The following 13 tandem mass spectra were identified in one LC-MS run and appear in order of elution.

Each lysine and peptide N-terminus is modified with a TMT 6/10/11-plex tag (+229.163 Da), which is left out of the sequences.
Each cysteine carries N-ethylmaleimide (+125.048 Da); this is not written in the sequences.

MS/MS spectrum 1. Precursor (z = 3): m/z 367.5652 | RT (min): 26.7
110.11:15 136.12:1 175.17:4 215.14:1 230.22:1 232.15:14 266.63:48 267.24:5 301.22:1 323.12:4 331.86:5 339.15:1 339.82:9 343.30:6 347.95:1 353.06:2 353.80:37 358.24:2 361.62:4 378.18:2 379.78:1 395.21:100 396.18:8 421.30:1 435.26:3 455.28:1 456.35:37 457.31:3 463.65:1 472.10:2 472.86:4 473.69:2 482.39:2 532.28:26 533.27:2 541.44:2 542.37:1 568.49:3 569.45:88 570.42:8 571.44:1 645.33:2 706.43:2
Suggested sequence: LLLHYGR, 0.99
PTMs: only the fixed ones
Share of listed intensity explained: 89%
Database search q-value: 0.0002
Labelled peaks: y1 +R 175.17; y2 +G 232.15; y3 +Y 395.21; y4 +H 532.28; y4++ 266.63; y5 +L 645.33; y5++ 323.12; b1 +L 343.30; b2 +L 456.35; b3 +L 569.45; b4 +H 706.43; b4++ 353.80; b5++ +Y 435.26; y3-NH3 378.18; a3 541.44; precursor-H2O+++ 361.62; imm(H) 110.11; y3 isotope 396.18; b2 isotope 457.31; y4 isotope 533.27; b3 isotope 570.42

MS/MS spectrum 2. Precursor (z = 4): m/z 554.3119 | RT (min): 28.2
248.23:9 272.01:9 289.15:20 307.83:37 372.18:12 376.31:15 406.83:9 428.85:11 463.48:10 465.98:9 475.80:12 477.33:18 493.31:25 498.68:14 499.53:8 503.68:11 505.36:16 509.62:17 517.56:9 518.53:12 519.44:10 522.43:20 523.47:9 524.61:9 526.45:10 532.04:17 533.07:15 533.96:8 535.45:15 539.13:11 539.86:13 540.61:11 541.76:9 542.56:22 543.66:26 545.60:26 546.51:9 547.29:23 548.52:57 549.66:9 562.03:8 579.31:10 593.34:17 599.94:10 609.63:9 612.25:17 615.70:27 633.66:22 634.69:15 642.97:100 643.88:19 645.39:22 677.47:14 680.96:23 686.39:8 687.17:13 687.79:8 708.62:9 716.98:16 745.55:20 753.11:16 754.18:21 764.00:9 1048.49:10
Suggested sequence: RILISLATGNREEGGENR, 0.99
PTMs: only the fixed ones
Share of listed intensity explained: 22%
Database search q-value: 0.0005
Labelled peaks: y2 +NR 289.15; y5 +GGE 532.04; y11++ 609.63; y12++ +A 645.39; y14++ +SL 745.55; b3 +RIL 612.25; b7++ 498.68; b16+++ 642.97; y2-NH3 272.01; b5++ or y11+++ 406.83

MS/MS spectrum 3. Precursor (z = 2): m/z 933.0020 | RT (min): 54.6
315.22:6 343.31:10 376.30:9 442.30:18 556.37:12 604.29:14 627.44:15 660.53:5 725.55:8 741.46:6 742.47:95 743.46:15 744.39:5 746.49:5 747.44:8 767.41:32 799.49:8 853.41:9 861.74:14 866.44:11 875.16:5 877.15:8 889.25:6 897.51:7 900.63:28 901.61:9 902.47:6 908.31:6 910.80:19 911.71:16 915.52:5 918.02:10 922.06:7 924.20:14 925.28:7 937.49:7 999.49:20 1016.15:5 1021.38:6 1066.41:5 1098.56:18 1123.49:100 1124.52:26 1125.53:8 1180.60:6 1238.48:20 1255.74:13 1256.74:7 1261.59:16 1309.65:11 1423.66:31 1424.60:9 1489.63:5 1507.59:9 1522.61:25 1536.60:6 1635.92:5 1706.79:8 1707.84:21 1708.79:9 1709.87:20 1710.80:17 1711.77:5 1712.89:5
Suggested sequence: LVNADGEAVYCK, 0.99
PTMs: only the fixed ones
Share of listed intensity explained: 61%
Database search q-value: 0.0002
Labelled peaks: y1 +K 376.30; y2 +C 604.29; y3 +Y 767.41; y4 +V 866.44; y5 +A 937.49; y6 +E 1066.41; y7 +G 1123.49; y8 +D 1238.48; y9 +A 1309.65; y10 +N 1423.66; y11 +V 1522.61; b1 +L 343.31; b2 +V 442.30; b3 +N 556.37; b4 +A 627.44; b5 +D 742.47; b6 +G 799.49; b8 +EA 999.49; b9 +V 1098.56; b10 +Y 1261.59; b11 +C 1489.63; a1 315.22; precursor-H2O++ 924.20; b5 isotope 743.46; y7 isotope 1124.52; y10 isotope 1424.60

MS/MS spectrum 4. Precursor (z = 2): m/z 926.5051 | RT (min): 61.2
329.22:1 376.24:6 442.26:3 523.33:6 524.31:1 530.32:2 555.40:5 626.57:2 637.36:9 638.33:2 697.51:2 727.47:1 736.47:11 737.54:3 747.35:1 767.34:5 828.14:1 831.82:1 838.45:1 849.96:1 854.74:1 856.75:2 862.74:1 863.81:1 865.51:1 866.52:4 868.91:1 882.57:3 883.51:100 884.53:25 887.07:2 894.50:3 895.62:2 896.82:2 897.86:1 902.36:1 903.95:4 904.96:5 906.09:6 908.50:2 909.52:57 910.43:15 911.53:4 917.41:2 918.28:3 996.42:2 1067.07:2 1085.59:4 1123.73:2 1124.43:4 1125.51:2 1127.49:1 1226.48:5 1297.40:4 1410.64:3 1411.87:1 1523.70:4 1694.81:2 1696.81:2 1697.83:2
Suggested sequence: VILATENDYCK, 0.90
PTMs: only the fixed ones
Share of listed intensity explained: 14%
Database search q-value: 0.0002
Labelled peaks: y1 +K 376.24; y3 +YC 767.34; y4 +D 882.57; y5 +N 996.42; y7 +TE 1226.48; y9 +LA 1410.64; y10 +I 1523.70; b1 +V 329.22; b2 +I 442.26; b3 +L 555.40; b4 +A 626.57; b5 +T 727.47; b8 +END 1085.59; b6-H2O 838.45; precursor-H2O++ 917.41

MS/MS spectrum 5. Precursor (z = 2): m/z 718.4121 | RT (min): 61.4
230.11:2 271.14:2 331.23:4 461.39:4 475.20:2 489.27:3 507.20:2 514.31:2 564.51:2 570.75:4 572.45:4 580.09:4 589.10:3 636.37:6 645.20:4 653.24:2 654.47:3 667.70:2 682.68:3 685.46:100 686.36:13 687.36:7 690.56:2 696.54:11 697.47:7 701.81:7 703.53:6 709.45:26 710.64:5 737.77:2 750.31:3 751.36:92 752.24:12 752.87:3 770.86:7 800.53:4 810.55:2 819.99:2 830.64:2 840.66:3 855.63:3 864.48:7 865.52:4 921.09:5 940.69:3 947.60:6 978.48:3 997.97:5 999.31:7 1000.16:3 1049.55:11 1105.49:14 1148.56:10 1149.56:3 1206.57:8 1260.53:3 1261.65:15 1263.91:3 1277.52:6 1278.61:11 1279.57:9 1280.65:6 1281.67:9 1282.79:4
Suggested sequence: TGTFDLGQVIR, 0.99
PTMs: only the fixed ones
Share of listed intensity explained: 64%
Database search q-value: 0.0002
Labelled peaks: y5 572.45; y6 +L 685.46; y7 +D 800.53; y8 +F 947.60; y10 +GT 1105.49; b1 +T 331.23; b3 +GT 489.27; b4 +F 636.37; b5 +D 751.36; b6 +L 864.48; b8 +GQ 1049.55; b9 +V 1148.56; b10 +I 1261.65; y2-NH3 271.14; a3 461.39; precursor-H2O++ 709.45; y6 isotope 686.36; b5 isotope 752.24; b6 isotope 865.52; b9 isotope 1149.56

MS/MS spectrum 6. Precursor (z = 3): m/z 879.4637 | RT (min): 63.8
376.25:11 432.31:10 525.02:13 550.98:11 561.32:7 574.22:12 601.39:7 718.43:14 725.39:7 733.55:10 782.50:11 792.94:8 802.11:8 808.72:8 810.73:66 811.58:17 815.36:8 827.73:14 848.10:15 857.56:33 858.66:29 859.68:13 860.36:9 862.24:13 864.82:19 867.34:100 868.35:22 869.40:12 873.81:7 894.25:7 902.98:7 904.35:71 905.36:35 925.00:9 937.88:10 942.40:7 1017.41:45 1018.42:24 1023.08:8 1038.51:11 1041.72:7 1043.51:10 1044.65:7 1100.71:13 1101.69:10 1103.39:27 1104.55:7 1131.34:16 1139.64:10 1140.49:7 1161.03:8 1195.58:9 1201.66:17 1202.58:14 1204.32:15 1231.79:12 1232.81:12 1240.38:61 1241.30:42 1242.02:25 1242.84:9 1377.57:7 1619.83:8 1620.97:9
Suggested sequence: SDENNDLPSSFTGYFKK, 0.90
PTMs: only the fixed ones
Share of listed intensity explained: 51%
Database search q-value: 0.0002
Labelled peaks: y1 +K 376.25; y2 +K 733.55; y4 +YF 1043.51; y5 +G 1100.71; y5++ 550.98; y6 +T 1201.66; y10 1619.83; y10++ 810.73; y11++ +L 867.34; y12++ +D 925.00; y14++ +NN 1038.51; y15++ +E 1103.39; y16++ +D 1161.03; b2 +SD 432.31; b3 +E 561.32; b6 +NND 904.35; b7 +L 1017.41; b16++ 1131.34; y8++ or b11++ 718.43; precursor-H2O+++ 873.81; b6 isotope 905.36; b7 isotope 1018.42; y4 isotope 1044.65; y5 isotope 1101.69; y6 isotope 1202.58; y10 isotope 1620.97

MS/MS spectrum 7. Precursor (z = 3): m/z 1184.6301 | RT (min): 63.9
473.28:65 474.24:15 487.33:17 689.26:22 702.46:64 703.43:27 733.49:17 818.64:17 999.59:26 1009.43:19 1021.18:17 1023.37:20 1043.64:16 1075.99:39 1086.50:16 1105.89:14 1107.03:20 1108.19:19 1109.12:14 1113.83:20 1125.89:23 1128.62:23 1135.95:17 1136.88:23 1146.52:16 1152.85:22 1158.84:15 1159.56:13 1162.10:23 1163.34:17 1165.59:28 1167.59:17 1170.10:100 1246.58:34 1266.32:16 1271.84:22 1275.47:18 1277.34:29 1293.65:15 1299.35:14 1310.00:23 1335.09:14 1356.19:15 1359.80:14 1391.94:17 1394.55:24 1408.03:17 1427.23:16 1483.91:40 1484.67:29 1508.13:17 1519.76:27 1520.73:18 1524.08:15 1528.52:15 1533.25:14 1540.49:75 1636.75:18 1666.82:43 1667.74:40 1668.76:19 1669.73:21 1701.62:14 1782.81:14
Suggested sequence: AADSDLQITNAQTKEEYTDDNALIPK, 0.90
PTMs: only the fixed ones
Share of listed intensity explained: 26%
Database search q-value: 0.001
Labelled peaks: y2 +PK 473.28; y7 999.59; y12 1636.75; y23++ 1533.25; b3 +AAD 487.33; b5 +SD 689.26; b8 +LQI 1043.64; b15++ 1023.37; b19++ 1277.34; b20++ +D 1335.09; b21++ +N 1391.94; b22++ +A 1427.23; b23++ +L 1483.91; b24++ +I 1540.49; y2 isotope 474.24

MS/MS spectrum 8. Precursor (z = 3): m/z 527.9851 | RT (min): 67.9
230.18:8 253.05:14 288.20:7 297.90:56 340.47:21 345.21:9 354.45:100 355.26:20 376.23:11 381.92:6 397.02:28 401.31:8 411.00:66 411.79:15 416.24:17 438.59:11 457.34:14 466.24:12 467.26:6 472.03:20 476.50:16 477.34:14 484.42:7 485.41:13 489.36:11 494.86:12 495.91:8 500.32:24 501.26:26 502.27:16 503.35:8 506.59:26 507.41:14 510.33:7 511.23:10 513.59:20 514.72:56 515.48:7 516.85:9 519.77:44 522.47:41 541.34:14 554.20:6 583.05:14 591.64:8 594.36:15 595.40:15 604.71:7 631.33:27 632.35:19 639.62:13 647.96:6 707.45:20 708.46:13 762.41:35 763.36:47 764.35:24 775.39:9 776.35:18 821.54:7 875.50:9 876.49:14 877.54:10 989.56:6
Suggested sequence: HVQIIMETLLR, 0.99
PTMs: only the fixed ones
Share of listed intensity explained: 35%
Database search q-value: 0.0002
Labelled peaks: y2 +LR 288.20; y3 +L 401.31; y5 +ET 631.33; y6 +M 762.41; y6++ 381.92; y7 +I 875.50; y7++ 438.59; y8++ +I 494.86; b2 +HV 466.24; b3 +Q 594.36; b3++ 297.90; b4 +I 707.45; b4++ 354.45; b5++ +I 411.00; b6++ +M 476.50; b8++ +ET 591.64; b9++ +L 647.96; y4-H2O 484.42

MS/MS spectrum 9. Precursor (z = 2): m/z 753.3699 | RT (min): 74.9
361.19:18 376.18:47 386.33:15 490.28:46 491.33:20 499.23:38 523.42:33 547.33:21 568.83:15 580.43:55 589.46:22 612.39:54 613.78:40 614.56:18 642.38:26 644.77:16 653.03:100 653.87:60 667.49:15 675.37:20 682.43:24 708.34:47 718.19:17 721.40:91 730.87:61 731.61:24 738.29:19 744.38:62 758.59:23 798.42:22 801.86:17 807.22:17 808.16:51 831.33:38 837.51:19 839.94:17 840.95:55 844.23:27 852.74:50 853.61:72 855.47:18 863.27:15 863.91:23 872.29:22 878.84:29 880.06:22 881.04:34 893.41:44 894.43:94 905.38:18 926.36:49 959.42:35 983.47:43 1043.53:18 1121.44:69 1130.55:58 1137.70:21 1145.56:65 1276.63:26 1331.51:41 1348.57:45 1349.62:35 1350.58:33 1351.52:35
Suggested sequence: MWQSMCPLR, 0.90
PTMs: only the fixed ones
Share of listed intensity explained: 15%
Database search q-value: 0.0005
Labelled peaks: y6 831.33; y7 +Q 959.42; y8 +W 1145.56; b1 +M 361.19; b2 +W 547.33; b3 +Q 675.37; b5 +SM 893.41; b6 +C 1121.44; b8 +PL 1331.51

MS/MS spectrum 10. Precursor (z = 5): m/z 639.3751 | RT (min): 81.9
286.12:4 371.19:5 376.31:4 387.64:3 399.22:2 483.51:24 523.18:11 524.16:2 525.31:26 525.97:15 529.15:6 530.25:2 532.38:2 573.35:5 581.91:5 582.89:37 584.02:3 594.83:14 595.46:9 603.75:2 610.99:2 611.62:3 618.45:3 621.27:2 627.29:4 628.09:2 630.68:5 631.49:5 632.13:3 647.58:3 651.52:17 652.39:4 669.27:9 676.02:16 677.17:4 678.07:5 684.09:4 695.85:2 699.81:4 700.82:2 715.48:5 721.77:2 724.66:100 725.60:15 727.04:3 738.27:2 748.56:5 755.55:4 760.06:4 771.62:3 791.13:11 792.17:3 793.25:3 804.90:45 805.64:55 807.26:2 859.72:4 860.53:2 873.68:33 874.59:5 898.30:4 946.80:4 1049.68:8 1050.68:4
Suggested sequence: MISGRPAMDIPPIHPGMIPPKPLIR, 0.99
PTMs: only the fixed ones
Share of listed intensity explained: 53%
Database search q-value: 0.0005
Labelled peaks: y7 1049.68; y7++ 525.31; y10++ +GMI 676.02; y11++ +P 724.66; y14++ +PIH 898.30; y15++ +P 946.80; y16+++ +I 669.27; b4 618.45; b9++ 594.83; b10++ +I 651.52; b12++ +PP 748.56; b13++ +I 804.90; b14++ +H 873.68; b14+++ 582.89; y7 isotope 1050.68

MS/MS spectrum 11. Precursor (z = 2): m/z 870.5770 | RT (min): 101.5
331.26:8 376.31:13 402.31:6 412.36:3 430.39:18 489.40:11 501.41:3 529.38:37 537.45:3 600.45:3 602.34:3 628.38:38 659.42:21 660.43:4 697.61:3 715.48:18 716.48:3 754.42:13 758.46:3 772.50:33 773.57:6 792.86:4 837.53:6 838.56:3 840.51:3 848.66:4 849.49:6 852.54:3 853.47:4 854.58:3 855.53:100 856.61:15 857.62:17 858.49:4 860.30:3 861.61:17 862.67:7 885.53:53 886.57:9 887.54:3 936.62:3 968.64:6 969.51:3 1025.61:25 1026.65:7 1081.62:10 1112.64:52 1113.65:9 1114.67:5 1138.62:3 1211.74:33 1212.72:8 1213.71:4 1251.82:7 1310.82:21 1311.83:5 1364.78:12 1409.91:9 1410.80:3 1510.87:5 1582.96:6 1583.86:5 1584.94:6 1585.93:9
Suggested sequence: TVVVSGLPVGLLK, 0.99
PTMs: only the fixed ones
Share of listed intensity explained: 87%
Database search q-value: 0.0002
Labelled peaks: y1 +K 376.31; y2 +L 489.40; y3 +L 602.34; y4 +G 659.42; y5 +V 758.46; y6 +P 855.53; y7 +L 968.64; y8 +G 1025.61; y9 +S 1112.64; y10 +V 1211.74; y11 +V 1310.82; y12 +V 1409.91; b1 +T 331.26; b2 +V 430.39; b3 +V 529.38; b4 +V 628.38; b5 +S 715.48; b6 +G 772.50; b7 +L 885.53; b9 +PV 1081.62; b10 +G 1138.62; b11 +L 1251.82; b12 +L 1364.78; y6-H2O 837.53; b2-H2O 412.36; b6-H2O 754.42; a2 402.31; a3 501.41; a4 600.45; a7 857.62; precursor-H2O++ 861.61; y4 isotope 660.43; b5 isotope 716.48; b6 isotope 773.57; y6 isotope 856.61; b7 isotope 886.57; y7 isotope 969.51; y8 isotope 1026.65; y9 isotope 1113.65; y10 isotope 1212.72; y11 isotope 1311.83; y12 isotope 1410.80

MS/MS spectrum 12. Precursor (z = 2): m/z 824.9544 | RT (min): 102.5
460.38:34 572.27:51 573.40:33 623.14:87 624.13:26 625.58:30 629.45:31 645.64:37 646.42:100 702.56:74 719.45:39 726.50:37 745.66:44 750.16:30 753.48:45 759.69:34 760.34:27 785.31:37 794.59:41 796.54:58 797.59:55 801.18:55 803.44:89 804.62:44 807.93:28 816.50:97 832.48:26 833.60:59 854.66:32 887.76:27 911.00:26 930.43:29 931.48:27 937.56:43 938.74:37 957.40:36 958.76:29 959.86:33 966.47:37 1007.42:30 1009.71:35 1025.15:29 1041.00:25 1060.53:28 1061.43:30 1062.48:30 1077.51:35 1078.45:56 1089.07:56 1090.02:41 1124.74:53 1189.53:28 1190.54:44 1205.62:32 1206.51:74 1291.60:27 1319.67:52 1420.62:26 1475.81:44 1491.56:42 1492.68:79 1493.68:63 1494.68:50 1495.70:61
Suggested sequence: TLQFICETLAR, 0.90
PTMs: only the fixed ones
Share of listed intensity explained: 11%
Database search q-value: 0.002
Labelled peaks: y4 460.38; y7 +ICE 930.43; y8 +F 1077.51; y9 +Q 1205.62; b3 +TLQ 572.27; b4 +F 719.45; b5 +I 832.48; b6 +C 1060.53; b7 +E 1189.53

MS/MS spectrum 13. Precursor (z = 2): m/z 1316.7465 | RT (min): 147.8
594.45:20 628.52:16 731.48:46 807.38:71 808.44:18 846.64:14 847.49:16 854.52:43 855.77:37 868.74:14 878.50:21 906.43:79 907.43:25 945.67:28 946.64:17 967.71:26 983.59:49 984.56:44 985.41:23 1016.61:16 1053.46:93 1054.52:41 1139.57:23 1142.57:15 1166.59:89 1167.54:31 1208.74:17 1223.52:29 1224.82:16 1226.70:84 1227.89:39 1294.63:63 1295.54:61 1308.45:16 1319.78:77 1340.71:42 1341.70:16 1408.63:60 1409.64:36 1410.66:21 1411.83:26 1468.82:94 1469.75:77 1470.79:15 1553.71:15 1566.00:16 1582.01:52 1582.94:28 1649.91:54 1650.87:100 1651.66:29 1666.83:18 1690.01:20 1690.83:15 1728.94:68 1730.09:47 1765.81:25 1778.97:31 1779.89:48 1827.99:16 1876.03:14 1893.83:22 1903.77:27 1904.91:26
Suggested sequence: AVLNLQDGVNACILPLLQIDR, 0.90
PTMs: only the fixed ones
Share of listed intensity explained: 14%
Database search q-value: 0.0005
Labelled peaks: y7 854.52; y8 +L 967.71; y14 1649.91; y20++ 1166.59; b6 868.74; b7 +D 983.59; b9 +GV 1139.57; b14 1778.97; b15 +P 1876.03

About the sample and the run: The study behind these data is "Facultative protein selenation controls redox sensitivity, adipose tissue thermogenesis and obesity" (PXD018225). The biological material was derived from Mus musculus. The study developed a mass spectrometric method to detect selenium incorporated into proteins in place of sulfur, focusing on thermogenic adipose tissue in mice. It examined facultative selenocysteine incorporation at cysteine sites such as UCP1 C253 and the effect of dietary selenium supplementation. The protease here was trypsin. Instrument: LTQ Orbitrap Velos (fragmentation by CID). Fragments were measured at unit resolution, so match them within 0.5 m/z.